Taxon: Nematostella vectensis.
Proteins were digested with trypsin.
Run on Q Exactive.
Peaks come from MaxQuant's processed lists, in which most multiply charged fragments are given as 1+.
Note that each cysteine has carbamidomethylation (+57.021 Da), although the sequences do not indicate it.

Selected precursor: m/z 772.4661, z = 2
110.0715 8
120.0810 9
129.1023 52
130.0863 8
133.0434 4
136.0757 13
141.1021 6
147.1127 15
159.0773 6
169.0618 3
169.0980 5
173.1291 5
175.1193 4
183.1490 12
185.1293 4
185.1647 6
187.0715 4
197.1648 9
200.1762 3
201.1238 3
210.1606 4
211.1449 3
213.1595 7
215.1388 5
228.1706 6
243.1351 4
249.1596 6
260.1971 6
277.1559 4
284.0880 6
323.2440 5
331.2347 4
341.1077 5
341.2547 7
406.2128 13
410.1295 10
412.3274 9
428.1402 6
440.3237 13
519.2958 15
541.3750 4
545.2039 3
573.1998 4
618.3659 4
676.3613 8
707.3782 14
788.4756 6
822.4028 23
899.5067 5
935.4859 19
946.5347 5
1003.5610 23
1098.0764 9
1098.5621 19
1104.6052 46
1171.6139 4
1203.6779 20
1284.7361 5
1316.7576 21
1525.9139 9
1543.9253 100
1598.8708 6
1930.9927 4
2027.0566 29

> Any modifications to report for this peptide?
None to report.

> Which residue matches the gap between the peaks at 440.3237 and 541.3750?
A difference of 101.0513 is observed; it matches threonine (T), residue mass 101.0477.

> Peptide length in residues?
16 residues in total.

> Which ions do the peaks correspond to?
| m/z | ion |
|---|---|
| 129.1023 | y1-H2O |
| 130.0863 | y1-NH3 |
| 147.1127 | y1 |
| 200.1762 | a2 |
| 210.1606 | b2-H2O |
| 211.1449 | b2-NH3 |
| 228.1706 | b2 |
| 260.1971 | y2 |
| 323.2440 | b3-H2O |
| 331.2347 | y3 |
| 341.2547 | b3 |
| 412.3274 | a4 |
| 440.3237 | b4 |
| 519.2958 | y5 |
| 541.3750 | b5 |
| 618.3659 | y6 |
| 788.4756 | y8 |
| 946.5347 | y10 |
| 1003.5610 | y11 |
| 1104.6052 | y12 |
| 1203.6779 | y13 |
| 1284.7361 | b14 |
| 1316.7576 | y14 |
| 1543.9253 | precursor |

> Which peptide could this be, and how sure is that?
KVLVTGGTGLVGMALK, 0.99